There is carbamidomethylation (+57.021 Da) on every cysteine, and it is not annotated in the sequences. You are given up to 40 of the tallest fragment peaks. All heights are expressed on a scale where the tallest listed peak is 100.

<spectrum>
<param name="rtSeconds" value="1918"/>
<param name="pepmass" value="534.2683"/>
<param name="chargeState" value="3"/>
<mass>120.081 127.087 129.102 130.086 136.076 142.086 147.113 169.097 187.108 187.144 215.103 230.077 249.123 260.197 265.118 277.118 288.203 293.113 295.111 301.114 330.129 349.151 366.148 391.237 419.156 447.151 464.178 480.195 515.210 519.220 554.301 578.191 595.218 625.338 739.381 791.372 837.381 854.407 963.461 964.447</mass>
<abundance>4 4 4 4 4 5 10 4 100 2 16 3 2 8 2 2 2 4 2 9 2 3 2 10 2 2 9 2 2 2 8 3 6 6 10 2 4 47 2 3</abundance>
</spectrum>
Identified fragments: 136.08 = imm Y; 625.34 = y5-NH3
Ranking:
* AGEGVSYGHTWIAPR 0.60
Observed mass: 1599.783 Da
Probable co-eluting peptide: DVDNAYMIK [z=2] - 147.11 = y1; 215.10 = b2; 260.20 = y2; 330.13 = b3; 391.24 = y3; 515.21 = b5; 554.30 = y4; 739.38 = y6; 854.41 = y7

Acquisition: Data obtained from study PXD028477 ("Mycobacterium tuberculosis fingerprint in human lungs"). Organisms in this study: Homo sapiens and Mycobacterium tuberculosis H37Rv. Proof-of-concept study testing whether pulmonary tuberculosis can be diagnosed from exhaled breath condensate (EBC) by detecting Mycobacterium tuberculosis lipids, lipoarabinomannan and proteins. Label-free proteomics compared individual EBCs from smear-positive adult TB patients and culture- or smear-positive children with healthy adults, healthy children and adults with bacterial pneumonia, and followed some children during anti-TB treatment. Digest: trypsin. Mass spectrometer: Q Exactive HF-X.